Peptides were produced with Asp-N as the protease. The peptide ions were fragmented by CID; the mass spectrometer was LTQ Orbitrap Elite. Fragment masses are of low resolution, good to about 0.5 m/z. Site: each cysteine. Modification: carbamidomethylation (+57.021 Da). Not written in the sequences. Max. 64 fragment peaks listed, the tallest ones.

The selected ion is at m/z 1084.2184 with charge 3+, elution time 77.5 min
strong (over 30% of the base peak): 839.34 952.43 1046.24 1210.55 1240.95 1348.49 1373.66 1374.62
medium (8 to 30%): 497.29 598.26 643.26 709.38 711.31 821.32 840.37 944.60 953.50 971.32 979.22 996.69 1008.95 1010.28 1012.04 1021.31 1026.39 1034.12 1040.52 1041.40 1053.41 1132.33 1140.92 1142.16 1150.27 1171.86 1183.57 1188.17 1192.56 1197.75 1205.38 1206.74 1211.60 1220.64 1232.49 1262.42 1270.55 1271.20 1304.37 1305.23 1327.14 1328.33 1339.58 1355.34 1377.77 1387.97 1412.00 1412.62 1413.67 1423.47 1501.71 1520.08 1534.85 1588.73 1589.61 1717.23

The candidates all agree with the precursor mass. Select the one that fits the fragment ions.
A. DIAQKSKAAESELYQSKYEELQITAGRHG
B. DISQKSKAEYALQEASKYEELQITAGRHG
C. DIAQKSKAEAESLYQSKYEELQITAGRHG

Which one? C, DIAQKSKAEAESLYQSKYEELQITAGRHG. Per candidate, the matched b and y ions number 26 for A, 19 for B and 30 for C.

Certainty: 99%
Annotation: 497.29 = y5 | 598.26 = y6 | 643.26 = b6 | 711.31 = y7 | 839.34 = y8 | 840.37 = y8 isotope | 952.43 = y9 | 953.50 = y9 isotope | 971.32 = b9 | 1012.04 = b18-18(2+) | 1040.52 = y18(2+) | 1046.24 = y28(3+) | 1140.92 = y20(2+) or b20-18(2+) | 1150.27 = b20(2+) | 1192.56 = y11-18 | 1197.75 = b21-18(2+) | 1206.74 = b21(2+) | 1210.55 = y11 | 1211.60 = y11 isotope | 1240.95 = y22(2+) | 1270.55 = b22(2+) | 1327.14 = b23(2+) | 1348.49 = y24(2+) | 1373.66 = y12 | 1374.62 = y12 isotope | 1377.77 = b24(2+) | 1412.62 = y25(2+) | 1501.71 = y13 | 1534.85 = b14 | 1588.73 = y14 | 1589.61 = y14 isotope